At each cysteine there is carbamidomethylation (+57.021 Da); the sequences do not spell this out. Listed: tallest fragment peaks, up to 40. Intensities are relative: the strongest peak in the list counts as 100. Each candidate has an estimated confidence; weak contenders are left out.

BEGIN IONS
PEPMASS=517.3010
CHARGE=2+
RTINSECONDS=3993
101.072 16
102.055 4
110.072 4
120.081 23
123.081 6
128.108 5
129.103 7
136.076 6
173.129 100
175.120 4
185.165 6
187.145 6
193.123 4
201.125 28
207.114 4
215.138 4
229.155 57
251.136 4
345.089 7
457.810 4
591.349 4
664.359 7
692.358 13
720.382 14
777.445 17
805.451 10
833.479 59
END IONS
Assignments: a2 173.129; y7 833.479; y2 229.155; b2 201.125; immonium Q 101.072; y6 720.382; b6 692.358; b7 805.451
Call: TVLEQVLPI plus a sodium ion in place of a proton (+21.982 Da), site not determined
Posterior probability: 90%

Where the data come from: Sample details: organism: Homo sapiens; hepatitis C virus; strain: Huh7.5; material: cell lysate streptavidin pull-down; extract: biotinylated proteins, streptavidin enrichment, in-gel trypsin digest. The protease here was trypsin. Spectra from Q Exactive, fragmentation method HCD.